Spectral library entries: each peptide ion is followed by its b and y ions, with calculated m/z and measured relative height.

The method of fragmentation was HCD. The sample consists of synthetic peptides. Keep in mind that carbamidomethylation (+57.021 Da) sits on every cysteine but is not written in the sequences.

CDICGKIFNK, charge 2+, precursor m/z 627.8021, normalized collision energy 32
147.113,61 (y1)
261.156,30 (y2)
276.065,100 (b2)
389.149,28 (b3)
408.224,24 (y3)
490.273,12 (y8++)
521.308,18 (y4)
547.787,7 (y9++)
549.180,7 (b4)
706.425,32 (y6)
734.296,9 (b6)
847.380,18 (b7)
866.455,58 (y7)
994.448,8 (b8)
1108.491,8 (b9)

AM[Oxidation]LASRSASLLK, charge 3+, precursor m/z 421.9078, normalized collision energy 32
147.113,89 (y1)
219.080,36 (b2)
260.197,33 (y2)
332.164,6 (b3)
367.187,1 (b7++)
373.281,3 (y3)
387.745,1 (y7++)
402.705,1 (b8++)
431.261,12 (y8++)
446.221,1 (b9++)
460.313,5 (y4)
466.780,58 (y9++)
523.322,100 (y10++)
531.350,1 (y5)
596.840,15 (y11++)
618.382,4 (y6)
861.515,4 (y8)
891.435,5 (b9)
932.552,6 (y9)
1004.519,2 (b10)

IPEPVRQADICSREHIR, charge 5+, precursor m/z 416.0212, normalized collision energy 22
175.119,2 (y1)
211.144,2 (b2)
288.203,2 (y2)
319.828,1 (y7+++)
340.187,1 (b3)
357.522,5 (y8+++)
395.865,1 (y9+++)
399.222,6 (y6++)
410.737,1 (b7++)
419.544,1 (y10+++)
425.262,1 (y3)
446.256,1 (b8++)
462.230,1 (y11+++)
479.238,13 (y7++)
503.769,9 (b9++)
514.264,4 (y12+++)
535.780,8 (y8++)
547.286,1 (y13+++)
560.311,1 (b10++)
579.637,100 (y14+++)
593.293,4 (y9++)
622.651,14 (y15+++)
628.812,1 (y10++)
692.841,1 (y11++)
1006.532,1 (b9)

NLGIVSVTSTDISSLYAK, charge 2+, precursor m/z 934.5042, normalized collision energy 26
147.113,3 (y1)
218.150,3 (y2)
228.134,55 (b2)
285.156,86 (b3)
381.213,12 (y3)
398.240,50 (b4)
494.297,4 (y4)
497.308,19 (b5)
581.329,5 (y5)
584.340,6 (b6)
668.361,14 (y6)
683.409,3 (b7)
686.354,4 (y13++)
781.445,12 (y7)
896.472,9 (y8)
997.520,13 (y9)
1084.552,31 (y10)
1185.600,91 (y11)
1284.668,29 (y12)
1371.700,100 (y13)
1470.769,88 (y14)
1583.853,6 (y15)
1640.874,13 (y16)